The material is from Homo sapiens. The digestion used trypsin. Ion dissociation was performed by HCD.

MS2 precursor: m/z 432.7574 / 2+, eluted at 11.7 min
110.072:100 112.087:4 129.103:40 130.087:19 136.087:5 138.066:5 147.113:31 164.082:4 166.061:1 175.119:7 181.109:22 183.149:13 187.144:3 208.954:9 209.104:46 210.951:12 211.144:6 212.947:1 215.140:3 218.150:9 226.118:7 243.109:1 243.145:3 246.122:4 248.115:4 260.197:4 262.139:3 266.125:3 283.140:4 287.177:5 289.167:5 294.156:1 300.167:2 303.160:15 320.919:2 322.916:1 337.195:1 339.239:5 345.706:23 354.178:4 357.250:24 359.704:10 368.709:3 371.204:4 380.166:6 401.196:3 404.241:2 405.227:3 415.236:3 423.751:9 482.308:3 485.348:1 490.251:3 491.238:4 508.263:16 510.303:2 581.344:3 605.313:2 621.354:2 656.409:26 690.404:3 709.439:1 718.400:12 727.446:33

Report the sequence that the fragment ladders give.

From precursor m/z 432.7574 and charge 2+, the neutral mass comes to 863.500 Da.

With water plus a proton (19.018) as the starting point, the y ladder from the C-terminus reads:
y1 147.113: +128.095 = K
y2 260.197: +113.084 = L/I
y3 357.250: +97.053 = P
y4 485.348: +128.098 = K
y6 656.409: +171.061 = perhaps G + N (order unknown)
y7 727.446: +71.037 = A
Last y ion to MH+: 137.06 = H

Reading from the N-terminal end, the b series starts at a proton (1.007):
b2 209.104: +208.097 = perhaps A + H (order unknown)
b3 266.125: +57.021 = G
b4 380.166: +114.041 = N
b5 508.263: +128.097 = K
b6 605.313: +97.050 = P
b7 718.400: +113.087 = L/I
Gap from the last b ion to MH+ - H2O: 128.10 = K

Peptide matched to the spectrum: HAGNKPIK, computed mass 863.498 Da. The ladders do not distinguish L from I.

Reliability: 0.99
Annotation: {"y1": 147.113, "y2": 260.197, "y3": 357.250, "y4": 485.348, "y6": 656.409, "y7": 727.446, "b2": 209.104, "b3": 266.125, "b4": 380.166, "b5": 508.263, "b6": 605.313, "b6++": 303.160, "b7": 718.400, "b7++": 359.704, "y1-H2O": 129.103, "y1-NH3": 130.087, "y3-H2O": 339.239, "b3-H2O": 248.115, "b5-H2O": 490.251, "b5-NH3": 491.238, "b5-NH3++": 246.122, "b6-H2O++": 294.156, "a2": 181.109, "a7": 690.404, "precursor-H2O++": 423.751, "internal PI-CO": 183.149, "internal PI": 211.144, "internal AGN": 243.109, "internal NK": 243.145, "internal GNK": 300.167, "internal AGNK": 371.204, "imm(H)": 110.072}